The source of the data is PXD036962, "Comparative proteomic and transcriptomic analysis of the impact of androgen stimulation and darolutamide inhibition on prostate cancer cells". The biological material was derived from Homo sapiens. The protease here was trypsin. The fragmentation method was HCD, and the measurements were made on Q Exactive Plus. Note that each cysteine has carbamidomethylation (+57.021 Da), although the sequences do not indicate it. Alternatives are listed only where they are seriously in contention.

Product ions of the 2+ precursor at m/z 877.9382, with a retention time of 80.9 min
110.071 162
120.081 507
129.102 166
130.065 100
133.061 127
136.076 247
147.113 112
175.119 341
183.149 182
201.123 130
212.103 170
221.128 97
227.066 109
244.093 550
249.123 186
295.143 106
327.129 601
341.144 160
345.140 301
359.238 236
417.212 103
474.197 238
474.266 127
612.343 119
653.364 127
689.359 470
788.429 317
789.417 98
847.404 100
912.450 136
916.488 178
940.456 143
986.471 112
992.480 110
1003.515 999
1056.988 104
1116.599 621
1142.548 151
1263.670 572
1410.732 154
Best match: DQTFFLSQVSQDALR, 0.99
Chemical formula: C77H119N21O26; Theoretical neutral mass: 1753.8635 Da; Error: -0.9 ppm; Share of listed intensity explained: 71%; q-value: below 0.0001; Source protein: Mitochondrial tRNA-specific 2-thiouridylase 1 (TRMU, O75648); Protein's organism: Homo sapiens
Fragment annotation:
ion	m/z
y1 +R	175.119
y3 +AL	359.238
y4 +D	474.266
y6 +SQ	689.359
y7 +V	788.429
y8 +Q	916.488
y9 +S	1003.515
y10 +L	1116.599
y11 +F	1263.670
y12 +F	1410.732
b2 +DQ	244.093
b3 +T	345.140
b2-17	227.066
b3-18	327.129
b4-18	474.197
internal LS	201.123
internal TF-28	221.128
internal TF	249.123
internal FF	295.143
imm F	120.081